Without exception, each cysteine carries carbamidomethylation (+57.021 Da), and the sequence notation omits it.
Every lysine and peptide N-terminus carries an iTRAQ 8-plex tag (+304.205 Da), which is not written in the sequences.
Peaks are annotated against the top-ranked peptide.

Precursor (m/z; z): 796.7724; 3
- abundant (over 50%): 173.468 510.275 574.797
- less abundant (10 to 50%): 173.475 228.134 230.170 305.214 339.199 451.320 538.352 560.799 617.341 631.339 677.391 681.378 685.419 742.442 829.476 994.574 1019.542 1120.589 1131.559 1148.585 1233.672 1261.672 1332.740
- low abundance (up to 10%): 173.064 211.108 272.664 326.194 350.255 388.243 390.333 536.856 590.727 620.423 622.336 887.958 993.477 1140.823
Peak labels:
228.134,int. NL
305.214,whole tag
339.199,b_3 2+
451.320,y_1
510.275,b_6 2+
538.352,y_2
574.797,b_7 2+
622.336,b_8-H2O 2+
631.339,b_8 2+
677.391,b_3
685.419,y_3
742.442,y_4
829.476,y_5
1019.542,b_6
1120.589,a_7
1131.559,b_7-NH3
1148.585,b_7
1233.672,a_8
1261.672,b_8
Match: RTDNLDELVQASGFSK
Match probability: 99%
Mods: only the fixed ones
Formula: C89[13C]14H170N28[15N]2O34
Matched intensity: 61%
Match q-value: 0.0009
Protein match: Serine/threonine-protein kinase RIO2 (RIO2, P40160)
Residues: 317-332
Species: Saccharomyces cerevisiae
Order not fixed by the main ion series: R1-D3, N4-D6, V9-A11

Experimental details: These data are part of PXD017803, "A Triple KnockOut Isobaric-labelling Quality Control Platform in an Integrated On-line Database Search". The sample was sourced from Saccharomyces cerevisiae. Yeast digests labelled with TMTpro following the SL-TMT protocol; analysed on Orbitrap Fusion/Fusion Lumos by real-time search SPS-MS3 or high-resolution MS2. Digested with trypsin. Dissociation method: HCD.